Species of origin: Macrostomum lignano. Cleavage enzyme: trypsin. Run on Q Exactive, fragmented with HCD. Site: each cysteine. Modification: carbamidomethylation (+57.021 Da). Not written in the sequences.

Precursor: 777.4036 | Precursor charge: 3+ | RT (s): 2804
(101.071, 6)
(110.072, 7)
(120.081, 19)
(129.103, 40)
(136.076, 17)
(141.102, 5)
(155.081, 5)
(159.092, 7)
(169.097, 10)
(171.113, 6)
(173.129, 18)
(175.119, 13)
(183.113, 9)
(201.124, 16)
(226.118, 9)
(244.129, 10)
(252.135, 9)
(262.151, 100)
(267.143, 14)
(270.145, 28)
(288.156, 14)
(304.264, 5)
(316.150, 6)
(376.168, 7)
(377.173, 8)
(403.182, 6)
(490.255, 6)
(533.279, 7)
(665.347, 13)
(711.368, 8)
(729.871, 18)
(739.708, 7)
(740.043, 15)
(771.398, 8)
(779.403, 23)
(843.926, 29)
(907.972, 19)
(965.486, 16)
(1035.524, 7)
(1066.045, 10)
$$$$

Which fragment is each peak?
| m/z | ion |
|---|---|
| 175.119 | y(1) +R |
| 262.151 | y(2) +S |
| 533.279 | y(4) +RD |
| 267.143 | y(4)^2+ |
| 665.347 | y(12)^2+ |
| 729.871 | y(13)^2+ +E |
| 779.403 | y(14)^2+ +V |
| 843.926 | y(15)^2+ +E |
| 907.972 | y(16)^2+ +K |
| 965.486 | y(17)^2+ +D |
| 739.708 | y(20)^3+ +SSL |
| 201.124 | b(2) +LS |
| 288.156 | b(3) +S |
| 183.113 | b(2)-H2O |
| 270.145 | b(3)-H2O |
| 173.129 | a(2) |
| 771.398 | precursor-H2O^3+ |
| 171.113 | GL internal |
| 244.129 | DK internal |
| 316.150 | SLD internal |
| 403.182 | SSLD internal |
| 101.071 | Q immonium |
| 740.043 | y(20)^3+ isotope |

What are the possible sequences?
LSSLDKEVEGLQQALADRDSR 99%